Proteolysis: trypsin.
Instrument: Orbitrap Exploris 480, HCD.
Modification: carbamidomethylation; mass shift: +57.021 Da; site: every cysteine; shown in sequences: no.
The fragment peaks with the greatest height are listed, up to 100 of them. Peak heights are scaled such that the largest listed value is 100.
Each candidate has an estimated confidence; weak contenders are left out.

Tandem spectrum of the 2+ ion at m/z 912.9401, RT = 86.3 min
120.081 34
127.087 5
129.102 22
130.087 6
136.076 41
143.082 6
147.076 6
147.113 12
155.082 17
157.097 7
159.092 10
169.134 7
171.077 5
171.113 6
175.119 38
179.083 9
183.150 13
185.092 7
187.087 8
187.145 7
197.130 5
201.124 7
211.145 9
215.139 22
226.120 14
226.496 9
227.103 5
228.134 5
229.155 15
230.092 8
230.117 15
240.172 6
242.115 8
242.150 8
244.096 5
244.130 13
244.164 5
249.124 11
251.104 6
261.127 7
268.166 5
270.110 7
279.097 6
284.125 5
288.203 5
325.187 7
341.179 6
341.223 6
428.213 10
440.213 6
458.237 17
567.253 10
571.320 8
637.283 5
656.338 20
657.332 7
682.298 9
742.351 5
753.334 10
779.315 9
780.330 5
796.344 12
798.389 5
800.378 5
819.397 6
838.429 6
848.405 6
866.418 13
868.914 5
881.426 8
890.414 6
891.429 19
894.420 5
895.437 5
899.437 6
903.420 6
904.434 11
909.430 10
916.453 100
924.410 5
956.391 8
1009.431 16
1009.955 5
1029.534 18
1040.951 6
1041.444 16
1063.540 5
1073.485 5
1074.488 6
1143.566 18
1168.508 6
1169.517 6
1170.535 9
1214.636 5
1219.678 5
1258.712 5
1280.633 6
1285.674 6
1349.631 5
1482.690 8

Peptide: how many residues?
Its length is 15 residues.

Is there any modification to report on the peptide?
Yes, it has carbamylation on the N-terminus.

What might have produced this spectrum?
(carb)-WLSDHNIPYPTPADR 90%

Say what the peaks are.
| m/z | ion |
|---|---|
| 916.453 | y8 |
| 136.076 | imm. Y |
| 175.119 | y1 |
| 656.338 | y6 |
| 1143.566 | y10 |
| 1029.534 | y9 |
| 458.237 | y4 |
| 796.344 | b6 |
| 904.434 | parent-NH3++ |
| 159.092 | imm. W |
| 909.430 | b7 |
| 779.315 | b6-NH3 |
| 682.298 | b5 |
| 881.426 | a7 |
| 1482.690 | y13 |
| 230.092 | b1 |
| 325.187 | int. NIP |
| 819.397 | y7 |
| 1169.517 | b9 |
| 1280.633 | y11 |
| 899.437 | y8-NH3 |
| 798.389 | y14++ |
| 1349.631 | b11-H2O |
| 284.125 | int. PAD |

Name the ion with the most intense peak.
The signal at m/z 916.453 is annotated y8: the last 8 residues (PYPTPADR), charge 1+.

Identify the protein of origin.
MSC1 protein (SEUCBS140593_003619, A0ABP0BGK9, Sporothrix eucalyptigena), residues 40 to 54.

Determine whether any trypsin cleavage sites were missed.
No missed sites.